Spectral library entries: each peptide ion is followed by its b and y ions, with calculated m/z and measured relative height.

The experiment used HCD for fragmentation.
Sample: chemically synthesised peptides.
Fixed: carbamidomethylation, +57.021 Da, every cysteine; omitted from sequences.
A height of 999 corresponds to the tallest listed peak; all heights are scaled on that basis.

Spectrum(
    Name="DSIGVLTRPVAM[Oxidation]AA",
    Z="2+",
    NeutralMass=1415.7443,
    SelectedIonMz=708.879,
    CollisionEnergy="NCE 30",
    peaks=[
    (161.092, 120, "y2"),
    (203.066, 170, "b2"),
    (308.127, 140, "y3"),
    (316.150, 130, "b3"),
    (373.172, 669, "b4"),
    (379.165, 80, "y4"),
    (472.240, 250, "b5"),
    (575.286, 240, "y6"),
    (585.324, 60, "b6"),
    (607.850, 20, "y12^2"),
    (628.837, 30, "b12^2"),
    (664.356, 20, "b13^2"),
    (686.372, 30, "b7"),
    (731.387, 220, "y7"),
    (832.435, 649, "y8"),
    (842.473, 330, "b8"),
    (945.519, 999, "y9"),
    (1038.594, 190, "b10"),
    (1044.587, 170, "y10"),
    (1101.609, 589, "y11"),
    (1109.631, 110, "b11"),
    (1256.667, 50, "b12")
]
)

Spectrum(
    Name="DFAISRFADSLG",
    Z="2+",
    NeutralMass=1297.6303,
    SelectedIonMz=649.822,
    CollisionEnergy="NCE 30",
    peaks=[
    (189.123, 280, "y2"),
    (263.103, 999, "b2"),
    (276.155, 40, "y3"),
    (334.140, 939, "b3"),
    (447.224, 40, "b4"),
    (454.735, 40, "b8^2"),
    (512.248, 40, "b9^2"),
    (555.764, 60, "b10^2"),
    (690.357, 180, "b6"),
    (765.389, 40, "y7"),
    (837.425, 60, "b7"),
    (852.421, 729, "y8"),
    (908.462, 200, "b8"),
    (965.505, 420, "y9"),
    (1023.489, 420, "b9"),
    (1036.542, 519, "y10"),
    (1110.521, 859, "b10")
]
)

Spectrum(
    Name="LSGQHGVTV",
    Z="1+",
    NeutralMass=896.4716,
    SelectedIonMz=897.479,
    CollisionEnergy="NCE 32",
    peaks=[
    (201.123, 70, "b2"),
    (219.134, 40, "y2"),
    (258.145, 20, "b3"),
    (386.203, 100, "b4"),
    (512.283, 629, "y5"),
    (523.262, 579, "b5"),
    (580.284, 899, "b6"),
    (640.341, 20, "y6"),
    (679.352, 999, "b7"),
    (697.363, 120, "y7"),
    (780.400, 250, "b8"),
    (784.395, 90, "y8")
]
)

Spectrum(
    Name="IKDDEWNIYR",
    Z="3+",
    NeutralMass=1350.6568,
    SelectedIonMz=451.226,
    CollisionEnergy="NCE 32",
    peaks=[
    (175.119, 430, "y1"),
    (236.624, 10, "b4^2"),
    (242.186, 70, "b2"),
    (338.182, 999, "y2"),
    (357.213, 60, "b3"),
    (394.185, 20, "b6^2"),
    (451.266, 869, "y3"),
    (472.240, 90, "b4"),
    (565.309, 829, "y4"),
    (601.283, 140, "b5"),
    (619.794, 50, "y9^2"),
    (751.389, 70, "y5"),
    (787.362, 40, "b6"),
    (901.405, 60, "b7"),
    (995.458, 10, "y7"),
    (1110.485, 30, "y8")
]
)

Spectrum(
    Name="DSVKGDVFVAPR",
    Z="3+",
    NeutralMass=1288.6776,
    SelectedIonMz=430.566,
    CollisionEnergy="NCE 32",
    peaks=[
    (136.589, 20, "y2^2"),
    (172.108, 10, "y3^2"),
    (175.119, 270, "y1"),
    (203.066, 40, "b2"),
    (221.642, 20, "y4^2"),
    (272.172, 320, "y2"),
    (295.176, 10, "y5^2"),
    (343.209, 779, "y3"),
    (430.230, 20, "b4"),
    (442.277, 999, "y4"),
    (487.251, 40, "b5"),
    (494.782, 10, "y9^2"),
    (589.346, 190, "y5"),
    (602.278, 270, "b6"),
    (688.414, 10, "y6"),
    (701.346, 240, "b7"),
    (848.415, 70, "b8"),
    (860.462, 30, "y8")
]
)

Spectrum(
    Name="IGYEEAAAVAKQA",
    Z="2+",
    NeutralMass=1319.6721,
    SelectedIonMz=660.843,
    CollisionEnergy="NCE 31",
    peaks=[
    (171.113, 400, "b2"),
    (218.114, 759, "y2"),
    (334.176, 440, "b3"),
    (346.208, 829, "y3"),
    (417.246, 999, "y4"),
    (463.219, 340, "b4"),
    (516.314, 440, "y5"),
    (575.791, 80, "y11^2"),
    (587.351, 699, "y6"),
    (592.261, 170, "b5"),
    (616.320, 80, "b12^2"),
    (658.388, 879, "y7"),
    (663.298, 240, "b6"),
    (729.425, 799, "y8"),
    (734.336, 320, "b7"),
    (805.373, 390, "b8"),
    (858.468, 829, "y9"),
    (904.441, 280, "b9"),
    (975.478, 190, "b10"),
    (987.511, 549, "y10"),
    (1150.574, 230, "y11"),
    (1207.595, 789, "y12")
]
)

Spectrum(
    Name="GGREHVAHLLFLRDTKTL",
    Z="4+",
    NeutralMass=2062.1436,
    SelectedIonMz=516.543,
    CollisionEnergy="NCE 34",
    peaks=[
    (132.102, 999, "y1"),
    (233.150, 276, "y2"),
    (269.130, 302, "b5^2"),
    (318.664, 289, "b6^2"),
    (354.183, 158, "b7^2"),
    (400.194, 92, "b4"),
    (407.252, 762, "y10^3"),
    (422.712, 710, "b8^2"),
    (452.938, 79, "y11^3"),
    (479.254, 513, "b9^2"),
    (497.290, 145, "y8^2"),
    (534.627, 92, "b14^3"),
    (535.796, 197, "b10^2"),
    (537.253, 749, "b5"),
    (553.832, 118, "y9^2"),
    (568.309, 92, "b15^3"),
    (609.331, 197, "b11^2"),
    (611.008, 329, "b16^3"),
    (636.321, 289, "b6"),
    (644.690, 158, "b17^3"),
    (678.904, 131, "y11^2"),
    (707.358, 579, "b7"),
    (801.437, 105, "b14^2"),
    (993.573, 171, "y8"),
    (1106.657, 145, "y9"),
    (1219.741, 79, "y10")
]
)

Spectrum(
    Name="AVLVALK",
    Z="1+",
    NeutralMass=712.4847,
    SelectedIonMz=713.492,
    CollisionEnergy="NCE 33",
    peaks=[
    (147.113, 160, "y1"),
    (171.113, 270, "b2"),
    (260.197, 210, "y2"),
    (284.197, 999, "b3"),
    (331.234, 420, "y3"),
    (383.265, 430, "b4"),
    (430.302, 260, "y4"),
    (454.302, 450, "b5"),
    (543.386, 160, "y5"),
    (567.386, 70, "b6"),
    (642.455, 20, "y6")
]
)